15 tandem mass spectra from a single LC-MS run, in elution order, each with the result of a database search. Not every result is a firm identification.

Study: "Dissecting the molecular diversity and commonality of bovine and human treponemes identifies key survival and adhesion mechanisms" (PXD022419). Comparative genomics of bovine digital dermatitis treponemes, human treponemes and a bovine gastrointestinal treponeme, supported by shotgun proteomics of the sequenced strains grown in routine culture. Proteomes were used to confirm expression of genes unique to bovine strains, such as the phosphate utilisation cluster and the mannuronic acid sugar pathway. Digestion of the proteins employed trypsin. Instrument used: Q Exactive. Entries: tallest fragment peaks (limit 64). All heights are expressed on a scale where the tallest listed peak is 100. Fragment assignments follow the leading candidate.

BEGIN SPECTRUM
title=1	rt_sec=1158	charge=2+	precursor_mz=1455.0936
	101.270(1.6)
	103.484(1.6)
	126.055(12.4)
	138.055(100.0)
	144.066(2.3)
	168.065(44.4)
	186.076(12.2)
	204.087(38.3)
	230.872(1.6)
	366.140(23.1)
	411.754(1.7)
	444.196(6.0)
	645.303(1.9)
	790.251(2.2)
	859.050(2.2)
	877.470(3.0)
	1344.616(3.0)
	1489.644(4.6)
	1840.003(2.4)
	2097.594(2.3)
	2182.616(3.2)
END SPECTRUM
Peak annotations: none made
Candidates, best first: none found
Precursor neutral mass: 2908.173 Da

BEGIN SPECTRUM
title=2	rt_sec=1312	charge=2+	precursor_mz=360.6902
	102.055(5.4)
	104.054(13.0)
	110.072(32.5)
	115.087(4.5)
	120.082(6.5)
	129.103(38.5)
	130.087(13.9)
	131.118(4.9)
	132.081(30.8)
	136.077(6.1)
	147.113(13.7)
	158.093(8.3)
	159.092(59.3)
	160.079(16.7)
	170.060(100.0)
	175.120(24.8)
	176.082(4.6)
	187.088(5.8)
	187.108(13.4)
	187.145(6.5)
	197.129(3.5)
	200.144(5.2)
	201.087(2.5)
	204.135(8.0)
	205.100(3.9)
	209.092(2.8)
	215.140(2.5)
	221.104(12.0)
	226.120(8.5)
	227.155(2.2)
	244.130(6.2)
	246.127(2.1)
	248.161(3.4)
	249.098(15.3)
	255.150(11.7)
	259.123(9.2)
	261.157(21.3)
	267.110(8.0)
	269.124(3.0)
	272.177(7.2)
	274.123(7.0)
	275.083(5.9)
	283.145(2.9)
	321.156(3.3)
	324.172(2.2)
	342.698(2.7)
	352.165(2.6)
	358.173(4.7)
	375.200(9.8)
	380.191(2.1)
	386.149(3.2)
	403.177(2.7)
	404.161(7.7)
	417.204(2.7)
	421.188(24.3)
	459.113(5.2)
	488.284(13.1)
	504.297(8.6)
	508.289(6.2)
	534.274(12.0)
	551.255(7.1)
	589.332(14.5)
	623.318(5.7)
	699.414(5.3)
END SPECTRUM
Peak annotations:
- y1 +K, 147.113
- y2 +G, 204.135
- y3 +G, 261.157
- y6 +NLT, 589.332
- y1-H2O, 129.103
- y1-NH3, 130.087
- y2-NH3, 187.108
- y3-NH3, 244.130
- M immonium, 104.054
Candidates, best first:
#1 MNLTGGK	60%
Precursor neutral mass: 719.366 Da

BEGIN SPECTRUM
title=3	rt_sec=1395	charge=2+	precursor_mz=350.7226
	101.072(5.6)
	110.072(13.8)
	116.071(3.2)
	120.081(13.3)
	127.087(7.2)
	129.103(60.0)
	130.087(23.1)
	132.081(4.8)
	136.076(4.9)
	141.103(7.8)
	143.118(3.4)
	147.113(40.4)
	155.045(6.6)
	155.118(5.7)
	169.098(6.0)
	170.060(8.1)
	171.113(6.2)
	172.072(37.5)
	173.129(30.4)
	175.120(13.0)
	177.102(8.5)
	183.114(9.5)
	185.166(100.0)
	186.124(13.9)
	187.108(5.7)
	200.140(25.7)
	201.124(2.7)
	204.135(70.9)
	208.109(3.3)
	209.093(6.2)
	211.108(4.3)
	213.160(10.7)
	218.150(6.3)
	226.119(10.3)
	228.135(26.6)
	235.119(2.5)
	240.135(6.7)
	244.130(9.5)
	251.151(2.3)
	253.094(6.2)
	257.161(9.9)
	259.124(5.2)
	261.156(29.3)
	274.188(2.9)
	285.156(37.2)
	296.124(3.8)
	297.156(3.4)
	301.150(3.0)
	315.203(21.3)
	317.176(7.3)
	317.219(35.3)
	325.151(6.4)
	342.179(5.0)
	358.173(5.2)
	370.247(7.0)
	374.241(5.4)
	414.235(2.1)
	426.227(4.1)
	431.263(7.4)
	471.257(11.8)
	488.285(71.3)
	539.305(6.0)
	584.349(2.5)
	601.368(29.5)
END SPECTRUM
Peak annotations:
- y1 +K, 147.113
- y3 +AV, 317.219
- y4 +G, 374.241
- y5 +G, 431.263
- y6 +G, 488.285
- y7 +L, 601.368
- b2 +VL, 213.160
- y1-H2O, 129.103
- y1-NH3, 130.087
- y5-NH3, 414.235
- y6-NH3, 471.257
- a2, 185.166
- GGG internal, 172.072
- LGG internal, 228.135
- LGGG internal, 285.156
Candidates, best first:
#1 VLGGGAVK	90%
Precursor error: +3.9 ppm
Precursor neutral mass: 699.431 Da

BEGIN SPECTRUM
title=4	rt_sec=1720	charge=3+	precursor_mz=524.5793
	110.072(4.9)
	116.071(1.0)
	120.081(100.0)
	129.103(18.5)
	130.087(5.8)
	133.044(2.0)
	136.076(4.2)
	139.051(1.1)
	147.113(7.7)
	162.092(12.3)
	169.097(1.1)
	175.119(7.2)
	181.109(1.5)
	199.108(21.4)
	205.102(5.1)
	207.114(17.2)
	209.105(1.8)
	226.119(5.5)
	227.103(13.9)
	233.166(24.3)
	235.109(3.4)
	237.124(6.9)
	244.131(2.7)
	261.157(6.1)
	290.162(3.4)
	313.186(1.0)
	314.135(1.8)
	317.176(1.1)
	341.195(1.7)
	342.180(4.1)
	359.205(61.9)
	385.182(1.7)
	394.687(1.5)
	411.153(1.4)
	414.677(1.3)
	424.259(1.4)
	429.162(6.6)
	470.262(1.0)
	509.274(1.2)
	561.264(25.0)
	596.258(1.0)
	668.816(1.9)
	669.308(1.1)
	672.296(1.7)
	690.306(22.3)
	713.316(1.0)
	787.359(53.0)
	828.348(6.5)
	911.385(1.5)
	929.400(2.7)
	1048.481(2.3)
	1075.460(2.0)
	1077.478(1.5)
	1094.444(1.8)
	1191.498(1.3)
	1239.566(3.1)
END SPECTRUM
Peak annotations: none made
Candidates, best first: not identified
Precursor neutral mass: 1570.716 Da

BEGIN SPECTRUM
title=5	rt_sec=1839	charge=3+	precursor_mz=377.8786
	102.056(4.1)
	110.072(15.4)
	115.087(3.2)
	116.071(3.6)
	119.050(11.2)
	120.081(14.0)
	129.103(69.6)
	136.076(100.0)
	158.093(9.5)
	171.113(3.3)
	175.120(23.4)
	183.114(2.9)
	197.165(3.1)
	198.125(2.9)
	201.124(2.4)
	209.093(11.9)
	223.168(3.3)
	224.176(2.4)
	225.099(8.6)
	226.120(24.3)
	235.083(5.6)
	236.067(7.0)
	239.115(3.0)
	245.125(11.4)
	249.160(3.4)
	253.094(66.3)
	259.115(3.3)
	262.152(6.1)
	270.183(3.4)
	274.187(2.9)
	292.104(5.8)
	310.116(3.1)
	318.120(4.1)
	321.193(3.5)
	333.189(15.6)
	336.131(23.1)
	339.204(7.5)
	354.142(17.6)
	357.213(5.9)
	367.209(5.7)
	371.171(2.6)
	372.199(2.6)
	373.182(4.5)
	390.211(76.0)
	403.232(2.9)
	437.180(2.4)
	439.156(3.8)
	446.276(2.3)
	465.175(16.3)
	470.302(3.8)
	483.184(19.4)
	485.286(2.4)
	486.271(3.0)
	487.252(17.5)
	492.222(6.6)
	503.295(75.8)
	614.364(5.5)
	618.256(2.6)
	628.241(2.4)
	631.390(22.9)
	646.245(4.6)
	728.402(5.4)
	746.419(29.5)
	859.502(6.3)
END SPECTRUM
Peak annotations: none made
Candidates, best first: none found
Precursor neutral mass: 1130.614 Da
Several fragments fit a peptide of similar m/z: DHTEYIDKLGASR [z=4] - y1 175.120, b2 253.094, y2 262.152, y3 333.189, b3 354.142, y4 390.211, b4 483.184, y5 503.295, y6 631.390, b5 646.245, y7 746.419, y8 859.502

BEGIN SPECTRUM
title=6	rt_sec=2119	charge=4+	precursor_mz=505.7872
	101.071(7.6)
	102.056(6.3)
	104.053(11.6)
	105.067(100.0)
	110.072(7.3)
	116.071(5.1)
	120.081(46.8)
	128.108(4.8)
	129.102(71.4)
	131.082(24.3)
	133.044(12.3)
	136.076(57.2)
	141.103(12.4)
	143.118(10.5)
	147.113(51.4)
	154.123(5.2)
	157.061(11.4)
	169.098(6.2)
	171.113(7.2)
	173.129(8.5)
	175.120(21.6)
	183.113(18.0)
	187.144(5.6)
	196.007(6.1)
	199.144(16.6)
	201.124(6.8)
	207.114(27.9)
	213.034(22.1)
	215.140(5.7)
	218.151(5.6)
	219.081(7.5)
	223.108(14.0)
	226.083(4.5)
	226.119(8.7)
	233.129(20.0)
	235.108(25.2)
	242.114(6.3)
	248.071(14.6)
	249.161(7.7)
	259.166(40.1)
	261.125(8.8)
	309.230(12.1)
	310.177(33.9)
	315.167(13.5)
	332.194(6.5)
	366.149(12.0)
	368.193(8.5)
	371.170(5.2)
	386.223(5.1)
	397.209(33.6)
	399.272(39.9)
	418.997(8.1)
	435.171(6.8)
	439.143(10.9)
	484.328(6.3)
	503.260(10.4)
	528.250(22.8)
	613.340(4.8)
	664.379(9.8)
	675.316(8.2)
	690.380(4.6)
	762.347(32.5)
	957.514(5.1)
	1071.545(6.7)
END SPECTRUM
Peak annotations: none made
Candidates, best first: unknown
Precursor neutral mass: 2019.120 Da

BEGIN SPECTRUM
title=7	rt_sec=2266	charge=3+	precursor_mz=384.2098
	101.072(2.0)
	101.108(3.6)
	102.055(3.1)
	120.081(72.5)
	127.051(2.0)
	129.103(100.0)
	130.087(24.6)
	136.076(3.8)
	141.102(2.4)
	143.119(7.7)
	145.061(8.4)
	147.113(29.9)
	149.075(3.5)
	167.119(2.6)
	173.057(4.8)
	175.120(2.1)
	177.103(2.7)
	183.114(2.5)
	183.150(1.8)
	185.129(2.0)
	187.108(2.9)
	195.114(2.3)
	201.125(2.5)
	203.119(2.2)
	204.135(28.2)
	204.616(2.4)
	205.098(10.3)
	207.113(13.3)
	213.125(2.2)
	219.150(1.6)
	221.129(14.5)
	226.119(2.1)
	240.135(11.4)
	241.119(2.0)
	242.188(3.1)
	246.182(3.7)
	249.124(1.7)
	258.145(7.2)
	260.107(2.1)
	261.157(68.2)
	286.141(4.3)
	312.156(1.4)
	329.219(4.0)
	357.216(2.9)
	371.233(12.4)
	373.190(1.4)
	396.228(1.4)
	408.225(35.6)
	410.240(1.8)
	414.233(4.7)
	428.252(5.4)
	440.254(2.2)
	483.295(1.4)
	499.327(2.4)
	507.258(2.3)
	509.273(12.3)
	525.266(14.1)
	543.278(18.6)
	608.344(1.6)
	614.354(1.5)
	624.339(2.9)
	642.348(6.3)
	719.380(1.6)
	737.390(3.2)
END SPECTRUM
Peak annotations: none made
Candidates, best first: no confident match
Precursor neutral mass: 1149.608 Da

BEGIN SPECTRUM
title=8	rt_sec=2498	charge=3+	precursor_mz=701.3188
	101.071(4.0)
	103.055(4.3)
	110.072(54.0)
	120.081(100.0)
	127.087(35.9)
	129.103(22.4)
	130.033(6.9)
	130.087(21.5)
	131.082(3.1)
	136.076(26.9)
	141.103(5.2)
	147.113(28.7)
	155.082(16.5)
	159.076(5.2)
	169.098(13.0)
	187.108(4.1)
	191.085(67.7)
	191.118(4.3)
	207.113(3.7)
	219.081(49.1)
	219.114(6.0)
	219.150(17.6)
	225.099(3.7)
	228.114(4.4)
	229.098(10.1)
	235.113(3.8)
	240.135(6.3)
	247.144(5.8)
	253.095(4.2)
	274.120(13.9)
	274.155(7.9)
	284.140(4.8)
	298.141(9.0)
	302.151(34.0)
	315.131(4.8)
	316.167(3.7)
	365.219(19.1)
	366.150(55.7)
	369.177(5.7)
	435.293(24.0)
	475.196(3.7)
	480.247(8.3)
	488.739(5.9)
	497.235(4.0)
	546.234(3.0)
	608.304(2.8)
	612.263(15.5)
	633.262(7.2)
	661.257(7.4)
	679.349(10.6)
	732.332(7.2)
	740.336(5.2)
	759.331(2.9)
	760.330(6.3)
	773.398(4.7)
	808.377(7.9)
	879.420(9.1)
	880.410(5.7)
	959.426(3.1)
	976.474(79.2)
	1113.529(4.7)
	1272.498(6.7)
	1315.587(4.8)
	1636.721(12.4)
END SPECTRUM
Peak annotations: none made
Candidates, best first: no peptide assigned
Precursor neutral mass: 2100.935 Da
Several fragments fit a peptide of similar m/z: M[Oxidation]AFVSAYSDHPAEAQDFAK [z=3] - y1 147.113, b2 219.081, y3 365.219, b3 366.150, y4 480.247, y5 608.304, y8 879.420, y9 976.474, y10 1113.529, y12 1315.587, y15 1636.721

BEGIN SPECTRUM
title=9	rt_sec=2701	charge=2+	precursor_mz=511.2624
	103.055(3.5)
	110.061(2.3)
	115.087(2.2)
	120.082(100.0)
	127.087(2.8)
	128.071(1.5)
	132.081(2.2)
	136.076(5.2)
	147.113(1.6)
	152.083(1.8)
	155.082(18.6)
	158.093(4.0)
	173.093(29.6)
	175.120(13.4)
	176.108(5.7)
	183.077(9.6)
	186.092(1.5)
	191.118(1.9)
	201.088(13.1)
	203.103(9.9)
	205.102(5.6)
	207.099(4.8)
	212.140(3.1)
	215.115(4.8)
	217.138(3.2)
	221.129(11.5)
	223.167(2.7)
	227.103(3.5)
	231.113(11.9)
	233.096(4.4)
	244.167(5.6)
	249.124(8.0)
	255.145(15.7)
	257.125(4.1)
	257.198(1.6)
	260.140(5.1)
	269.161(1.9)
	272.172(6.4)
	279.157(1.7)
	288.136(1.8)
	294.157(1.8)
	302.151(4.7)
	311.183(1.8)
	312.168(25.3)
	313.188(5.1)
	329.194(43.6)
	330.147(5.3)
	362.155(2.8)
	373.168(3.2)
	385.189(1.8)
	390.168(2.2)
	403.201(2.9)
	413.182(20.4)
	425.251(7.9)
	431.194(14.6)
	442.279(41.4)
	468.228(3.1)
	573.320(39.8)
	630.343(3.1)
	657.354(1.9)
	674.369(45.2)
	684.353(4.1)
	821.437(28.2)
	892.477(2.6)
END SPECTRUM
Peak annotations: none made
Candidates, best first: unknown
Precursor neutral mass: 1020.510 Da

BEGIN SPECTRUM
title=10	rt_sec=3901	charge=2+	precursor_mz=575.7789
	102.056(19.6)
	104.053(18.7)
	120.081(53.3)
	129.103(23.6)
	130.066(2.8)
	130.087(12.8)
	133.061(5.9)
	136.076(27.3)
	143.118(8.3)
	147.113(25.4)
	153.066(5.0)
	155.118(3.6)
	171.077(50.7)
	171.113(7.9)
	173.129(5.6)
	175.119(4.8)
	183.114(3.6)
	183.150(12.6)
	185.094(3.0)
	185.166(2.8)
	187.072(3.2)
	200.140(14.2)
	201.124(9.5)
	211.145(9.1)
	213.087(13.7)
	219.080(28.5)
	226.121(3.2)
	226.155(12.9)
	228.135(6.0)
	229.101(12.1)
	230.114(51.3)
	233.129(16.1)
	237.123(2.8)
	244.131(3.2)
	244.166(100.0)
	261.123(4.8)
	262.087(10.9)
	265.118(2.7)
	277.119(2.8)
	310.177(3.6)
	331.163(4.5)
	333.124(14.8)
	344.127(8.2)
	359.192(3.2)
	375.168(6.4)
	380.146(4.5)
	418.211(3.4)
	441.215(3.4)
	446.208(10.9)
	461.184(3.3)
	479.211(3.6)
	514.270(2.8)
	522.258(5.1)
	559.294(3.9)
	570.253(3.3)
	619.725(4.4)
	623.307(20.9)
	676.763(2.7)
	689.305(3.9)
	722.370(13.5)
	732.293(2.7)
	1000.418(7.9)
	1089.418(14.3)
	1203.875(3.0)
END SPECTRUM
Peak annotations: none made
Candidates, best first: not identified
Precursor neutral mass: 1149.543 Da
Several fragments fit a peptide of similar m/z: INM[Oxidation]ALFEGLVTYDPK [z=3] - y1 147.113, b2 228.135, y2 244.166, y3 359.192, b3 375.168, b4 446.208, y4 522.258, b5 559.294, y5 623.307, y6 722.370

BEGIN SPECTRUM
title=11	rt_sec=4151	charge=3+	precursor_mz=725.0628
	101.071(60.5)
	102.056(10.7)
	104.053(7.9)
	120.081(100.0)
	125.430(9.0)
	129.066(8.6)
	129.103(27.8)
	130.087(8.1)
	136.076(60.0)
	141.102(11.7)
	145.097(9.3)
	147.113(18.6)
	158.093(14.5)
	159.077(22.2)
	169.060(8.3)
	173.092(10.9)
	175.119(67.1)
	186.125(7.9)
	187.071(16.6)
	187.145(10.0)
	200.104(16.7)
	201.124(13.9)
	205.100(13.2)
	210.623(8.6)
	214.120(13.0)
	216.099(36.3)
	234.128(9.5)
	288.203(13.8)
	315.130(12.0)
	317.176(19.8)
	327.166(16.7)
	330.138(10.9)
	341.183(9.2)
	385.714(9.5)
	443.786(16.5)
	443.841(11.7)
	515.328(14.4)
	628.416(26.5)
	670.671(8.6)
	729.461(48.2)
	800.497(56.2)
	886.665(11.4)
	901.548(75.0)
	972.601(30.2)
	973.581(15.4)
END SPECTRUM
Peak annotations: none made
Candidates, best first: not identified
Precursor neutral mass: 2172.167 Da
Several fragments fit a peptide of similar m/z: LSGTVSQNVDAQATATLQVLR [z=3] - y1 175.119, b2 201.124, y2 288.203, y4 515.328, y5 628.416, y6 729.461, y7 800.497, y8 901.548

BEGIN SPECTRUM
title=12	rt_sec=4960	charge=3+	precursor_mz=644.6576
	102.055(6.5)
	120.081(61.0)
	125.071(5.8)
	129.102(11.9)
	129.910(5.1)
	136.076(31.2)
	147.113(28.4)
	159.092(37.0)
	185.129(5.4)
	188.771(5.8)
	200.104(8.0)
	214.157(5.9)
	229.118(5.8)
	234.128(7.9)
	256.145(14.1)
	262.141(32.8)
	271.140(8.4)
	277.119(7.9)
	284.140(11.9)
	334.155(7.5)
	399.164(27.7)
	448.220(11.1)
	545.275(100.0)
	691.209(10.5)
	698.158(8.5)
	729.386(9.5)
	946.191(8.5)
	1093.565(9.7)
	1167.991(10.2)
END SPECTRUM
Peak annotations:
- y1 +K, 147.113
- y2 +D, 262.141
- y3 +W, 448.220
- y4 +P, 545.275
- y6 +AL, 729.386
- b2 +WF, 334.155
- y1-H2O, 129.102
- LA internal, 185.129
- AQ internal, 200.104
- PW-CO internal, 256.145
- AQA internal, 271.140
- FE internal, 277.119
- PW internal, 284.140
- PWD internal, 399.164
- E immonium, 102.055
- F immonium, 120.081
- W immonium, 159.092
Candidates, best first:
#1 WFEEEGLLAQALPWDK	90%
Precursor error: +2.3 ppm
Precursor neutral mass: 1930.951 Da

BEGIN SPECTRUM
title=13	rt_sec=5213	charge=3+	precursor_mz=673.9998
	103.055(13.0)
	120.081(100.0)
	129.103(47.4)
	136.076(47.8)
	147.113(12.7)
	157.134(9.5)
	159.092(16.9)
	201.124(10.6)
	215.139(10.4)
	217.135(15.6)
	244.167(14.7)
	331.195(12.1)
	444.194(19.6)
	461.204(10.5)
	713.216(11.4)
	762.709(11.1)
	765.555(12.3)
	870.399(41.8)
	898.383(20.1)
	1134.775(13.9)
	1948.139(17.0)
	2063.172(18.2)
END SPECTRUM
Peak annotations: none made
Candidates, best first: no peptide assigned
Precursor neutral mass: 2018.978 Da

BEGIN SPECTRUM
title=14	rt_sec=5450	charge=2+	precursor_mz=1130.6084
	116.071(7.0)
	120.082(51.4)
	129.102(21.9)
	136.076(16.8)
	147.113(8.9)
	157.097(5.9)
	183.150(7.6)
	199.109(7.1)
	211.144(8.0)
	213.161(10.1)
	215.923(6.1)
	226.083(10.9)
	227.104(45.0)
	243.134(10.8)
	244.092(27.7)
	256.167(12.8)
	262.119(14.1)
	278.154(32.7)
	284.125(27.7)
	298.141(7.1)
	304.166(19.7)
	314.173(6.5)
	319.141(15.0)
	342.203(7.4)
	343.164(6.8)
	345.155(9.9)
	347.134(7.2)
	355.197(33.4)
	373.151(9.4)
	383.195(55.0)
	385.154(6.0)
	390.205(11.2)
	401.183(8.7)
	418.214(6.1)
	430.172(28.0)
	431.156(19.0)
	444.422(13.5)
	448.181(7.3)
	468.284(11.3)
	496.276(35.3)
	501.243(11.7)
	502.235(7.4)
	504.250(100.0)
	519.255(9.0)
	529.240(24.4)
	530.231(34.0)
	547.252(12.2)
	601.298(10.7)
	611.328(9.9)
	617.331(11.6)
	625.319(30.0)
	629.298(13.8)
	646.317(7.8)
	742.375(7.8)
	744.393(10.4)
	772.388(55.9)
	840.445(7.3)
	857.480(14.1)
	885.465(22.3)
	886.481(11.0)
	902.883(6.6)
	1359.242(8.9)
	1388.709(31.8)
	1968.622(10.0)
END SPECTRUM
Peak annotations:
- y1 +K, 147.113
- y2 +M, 278.154
- y4 +PE, 504.250
- y5 +I, 617.331
- y12, 1388.709
- y15^2 +VLI, 857.480
- b2 +EN, 244.092
- b4 +FG, 448.181
- b5 +V, 547.252
- b6 +V, 646.317
- y1-H2O, 129.102
- b2-H2O, 226.083
- b3-H2O, 373.151
- b4-H2O, 430.172
- b4-NH3, 431.156
- b5-H2O, 529.240
- b5-NH3, 530.231
- b6-NH3, 629.298
- b7-NH3, 742.375
- a5, 519.255
- GV internal, 157.097
- IP-CO internal, 183.150
- PE-CO internal, 199.109
- IP internal, 211.144
- VL internal, 213.161
- PE internal, 227.104
- IE internal, 243.134
- GVV internal, 256.167
- NF internal, 262.119
- PEG internal, 284.125
- FGV internal, 304.166
- NFG internal, 319.141
- VIE internal, 342.203
- PEGV internal, 383.195
- IEF internal, 390.205
- PEGVI internal, 496.276
- PEGVIE internal, 625.319
- F immonium, 120.082
Candidates, best first:
#1 ENFGVVLIPEGVIEFIPEMK	90%
Precursor error: +7.1 ppm
Precursor neutral mass: 2259.202 Da

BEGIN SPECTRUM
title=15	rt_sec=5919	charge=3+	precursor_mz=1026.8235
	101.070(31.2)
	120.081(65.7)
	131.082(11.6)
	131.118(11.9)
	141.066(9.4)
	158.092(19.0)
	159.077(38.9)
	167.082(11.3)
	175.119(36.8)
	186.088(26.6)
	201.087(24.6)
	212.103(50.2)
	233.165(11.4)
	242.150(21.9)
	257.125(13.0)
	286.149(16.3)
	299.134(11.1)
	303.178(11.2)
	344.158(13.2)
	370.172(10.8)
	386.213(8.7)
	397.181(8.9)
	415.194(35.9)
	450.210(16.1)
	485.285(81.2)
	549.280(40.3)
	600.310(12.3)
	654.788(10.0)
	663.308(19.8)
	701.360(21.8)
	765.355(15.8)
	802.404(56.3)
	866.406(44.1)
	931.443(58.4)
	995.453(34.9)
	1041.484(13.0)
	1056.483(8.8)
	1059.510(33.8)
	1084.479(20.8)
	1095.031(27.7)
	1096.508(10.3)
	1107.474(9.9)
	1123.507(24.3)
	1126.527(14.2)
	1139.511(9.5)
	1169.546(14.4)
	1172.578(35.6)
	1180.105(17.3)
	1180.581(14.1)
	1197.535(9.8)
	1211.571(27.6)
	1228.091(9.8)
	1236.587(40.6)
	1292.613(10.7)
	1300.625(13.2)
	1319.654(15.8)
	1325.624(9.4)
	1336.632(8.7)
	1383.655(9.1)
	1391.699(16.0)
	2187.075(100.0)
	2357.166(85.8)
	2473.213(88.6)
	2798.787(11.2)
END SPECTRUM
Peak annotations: none made
Candidates, best first: unidentified
Precursor neutral mass: 3077.449 Da